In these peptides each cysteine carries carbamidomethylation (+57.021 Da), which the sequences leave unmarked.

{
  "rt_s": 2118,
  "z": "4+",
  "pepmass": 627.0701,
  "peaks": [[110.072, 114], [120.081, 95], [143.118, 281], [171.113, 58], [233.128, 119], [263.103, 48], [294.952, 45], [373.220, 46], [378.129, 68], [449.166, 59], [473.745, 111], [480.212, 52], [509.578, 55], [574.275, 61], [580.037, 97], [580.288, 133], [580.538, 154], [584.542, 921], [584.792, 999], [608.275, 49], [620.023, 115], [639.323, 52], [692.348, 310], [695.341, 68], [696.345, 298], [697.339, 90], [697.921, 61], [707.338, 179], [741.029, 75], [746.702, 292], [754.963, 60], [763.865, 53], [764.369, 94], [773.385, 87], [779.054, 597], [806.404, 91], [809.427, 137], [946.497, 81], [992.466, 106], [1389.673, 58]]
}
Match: GIPYTRPTETSNLEHLGHETPR
Reliability: probable
Modified residues: none
Precursor error: +4.2 ppm
Bond coverage: 10 of 21
Species: Homo sapiens
Peak annotations:
m/z 373.22: y3 +TPR
m/z 639.32: y5 +HE
m/z 696.35: y6 +G
m/z 809.43: y7 +L
m/z 946.50: y8 +H
m/z 473.75: y8^2
m/z 1389.67: y12
m/z 695.34: y12^2
m/z 574.28: y15^3 +TET
m/z 692.35: y18^3 +TRP
m/z 746.70: y19^3 +Y
m/z 779.05: y20^3 +P
m/z 584.54: y20^4
m/z 171.11: b2 +GI
m/z 143.12: a2
m/z 110.07: H immonium
m/z 584.79: y20^4 iso1

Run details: Source organism: Homo sapiens. For these spectra the fragmentation method was HCD.